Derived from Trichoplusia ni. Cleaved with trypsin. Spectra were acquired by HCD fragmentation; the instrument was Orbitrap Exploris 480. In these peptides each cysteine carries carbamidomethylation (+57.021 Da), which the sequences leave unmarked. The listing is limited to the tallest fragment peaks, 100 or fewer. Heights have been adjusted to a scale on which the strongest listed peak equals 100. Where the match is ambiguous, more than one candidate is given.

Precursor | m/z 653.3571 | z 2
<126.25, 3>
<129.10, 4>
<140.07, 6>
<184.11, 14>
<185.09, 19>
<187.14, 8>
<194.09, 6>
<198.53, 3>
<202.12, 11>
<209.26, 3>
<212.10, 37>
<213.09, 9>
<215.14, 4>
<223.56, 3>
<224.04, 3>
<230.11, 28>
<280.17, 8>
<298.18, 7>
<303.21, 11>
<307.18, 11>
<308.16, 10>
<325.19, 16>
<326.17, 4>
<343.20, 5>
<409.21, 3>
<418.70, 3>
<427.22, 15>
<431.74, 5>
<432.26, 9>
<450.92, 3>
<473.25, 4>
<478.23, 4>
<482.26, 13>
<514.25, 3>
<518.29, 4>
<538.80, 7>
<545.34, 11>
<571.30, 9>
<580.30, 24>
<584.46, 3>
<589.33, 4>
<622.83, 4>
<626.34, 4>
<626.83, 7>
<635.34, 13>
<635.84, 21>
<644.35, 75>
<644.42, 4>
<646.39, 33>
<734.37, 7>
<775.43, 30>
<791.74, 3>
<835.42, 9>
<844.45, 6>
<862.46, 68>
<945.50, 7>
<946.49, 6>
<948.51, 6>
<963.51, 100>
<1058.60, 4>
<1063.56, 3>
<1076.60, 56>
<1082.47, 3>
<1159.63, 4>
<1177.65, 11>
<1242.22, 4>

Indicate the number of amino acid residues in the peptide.
It has 11 residues.

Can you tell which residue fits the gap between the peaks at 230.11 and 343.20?
The distance between the peaks is 113.09, which fits the residue mass of leucine or isoleucine (L/I), 113.08.

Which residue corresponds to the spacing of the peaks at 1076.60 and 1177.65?
The peaks are 101.05 apart, matching threonine (T) with residue mass 101.05.

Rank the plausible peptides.
1. QTITSETIERK: firm, 99%

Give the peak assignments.
129.10	y1-H2O
187.14	int(TI-CO)
202.12	a2
212.10	b2-H2O
213.09	b2-NH3
215.14	int(TI)
230.11	b2
303.21	y2
325.19	b3-H2O
326.17	b3-NH3
343.20	b3
427.22	b4-NH3
431.74	y7++
432.26	y3
473.25	y8-H2O++
482.26	y8++
514.25	b5-NH3
538.80	y9++
545.34	y4
571.30	b10-H2O++
580.30	b10++
589.33	y10++
644.35	precursor-H2O++
646.39	y5
775.43	y6
844.45	y7-H2O
862.46	y7
945.50	y8-H2O
946.49	y8-NH3
963.51	y8
1076.60	y9
1159.63	y10-H2O
1177.65	y10

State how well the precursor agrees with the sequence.
Theoretical m/z 653.3541; mass error +4.6 ppm.

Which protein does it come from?
Talin-1 isoform X1 (LOC113499982, A0A7E5W6Y1), residues 3564 to 3574.

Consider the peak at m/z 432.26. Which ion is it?
m/z 432.26 represents y3, namely the last 3 residues (ERK), charge 1+.

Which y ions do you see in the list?
y2, y3, y4, y5, y6, y7, y8, y9 and y10.